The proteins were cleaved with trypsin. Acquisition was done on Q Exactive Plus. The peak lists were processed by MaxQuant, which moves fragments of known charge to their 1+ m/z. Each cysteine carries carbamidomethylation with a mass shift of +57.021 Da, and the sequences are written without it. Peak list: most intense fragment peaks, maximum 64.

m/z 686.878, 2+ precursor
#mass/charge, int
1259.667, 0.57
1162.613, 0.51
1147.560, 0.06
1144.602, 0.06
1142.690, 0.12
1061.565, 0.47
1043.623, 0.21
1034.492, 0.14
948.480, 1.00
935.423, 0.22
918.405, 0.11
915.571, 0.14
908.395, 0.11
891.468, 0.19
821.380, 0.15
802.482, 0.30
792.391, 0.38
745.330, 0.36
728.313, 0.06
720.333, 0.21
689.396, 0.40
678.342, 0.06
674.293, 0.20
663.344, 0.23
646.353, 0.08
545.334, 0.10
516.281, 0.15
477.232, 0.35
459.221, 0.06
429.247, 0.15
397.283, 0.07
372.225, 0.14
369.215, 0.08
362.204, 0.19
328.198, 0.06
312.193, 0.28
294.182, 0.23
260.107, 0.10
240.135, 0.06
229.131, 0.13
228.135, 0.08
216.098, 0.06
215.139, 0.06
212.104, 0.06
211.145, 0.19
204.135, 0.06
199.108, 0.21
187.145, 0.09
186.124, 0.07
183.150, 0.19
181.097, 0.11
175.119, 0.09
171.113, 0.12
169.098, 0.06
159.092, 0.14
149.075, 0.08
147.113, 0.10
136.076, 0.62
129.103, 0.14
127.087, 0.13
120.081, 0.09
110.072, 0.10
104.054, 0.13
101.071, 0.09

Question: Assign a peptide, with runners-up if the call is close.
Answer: LPTLGVEFSGPGAK
Estimated probability: 0.98
Alternatives: none close

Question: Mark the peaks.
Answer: 120.081 (immonium F); 129.103 (y1-18); 147.113 (y1); 171.113 (LG internal); 181.097 (PT-18 internal); 183.150 (a2); 187.145 (TL-28 internal); 199.108 (PT internal); 211.145 (b2); 212.104 (GPG internal); 215.139 (TL internal); 294.182 (b3-18); 312.193 (b3); 369.215 (PTLG internal); 372.225 (y4); 429.247 (y5); 516.281 (y6); 663.344 (y7); 792.391 (y8); 891.468 (y9); 948.480 (y10); 1061.565 (y11); 1144.602 (y12-18); 1162.613 (y12); 1259.667 (y13)